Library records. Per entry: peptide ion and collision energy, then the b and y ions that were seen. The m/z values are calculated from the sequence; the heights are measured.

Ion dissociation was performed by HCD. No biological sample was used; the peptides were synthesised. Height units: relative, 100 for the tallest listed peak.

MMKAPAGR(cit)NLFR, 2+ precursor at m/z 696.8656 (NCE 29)
175.1190=1 (y1)
263.0883=5 (b2)
391.1832=11 (b3)
462.2203=47 (b4)
466.2591=8 (y8^2)
565.8251=20 (y10^2)
631.3453=2 (y11^2)
763.4210=2 (y6)
834.4581=3 (y7)
931.5108=100 (y8)
1002.5479=35 (y9)
1130.6429=9 (y10)

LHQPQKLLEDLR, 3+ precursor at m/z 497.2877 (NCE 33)
175.1190=25 (y1)
251.1503=63 (b2)
266.6399=2 (y4^2)
288.2030=38 (y2)
366.7112=7 (b6^2)
379.2088=31 (b3)
379.7240=1 (y6^2)
403.2299=11 (y3)
423.2532=9 (b7^2)
443.7715=4 (y7^2)
532.2725=95 (y4)
556.3271=26 (y9^2)
601.8300=2 (b10^2)
604.3202=11 (b5)
645.3566=100 (y5)
688.8859=3 (y11^2)
732.4152=4 (b6)
758.4407=32 (y6)
845.4992=1 (b7)
886.5356=11 (y7)
1014.5942=4 (y8)
1111.6470=4 (y9)

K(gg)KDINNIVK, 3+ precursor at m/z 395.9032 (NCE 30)
147.1128=100 (y1)
243.6372=4 (b3^2)
246.1812=88 (y2)
294.1792=13 (y5^2)
357.2007=4 (b5^2)
359.2653=22 (y3)
414.2221=11 (b6^2)
472.2822=4 (y8^2)
473.3082=38 (y4)
486.2671=29 (b3)
587.3511=48 (y5)
599.3511=30 (b4)
700.4352=13 (y6)
713.3940=16 (b5)
815.4622=20 (y7)
827.4370=18 (b6)
943.5571=11 (y8)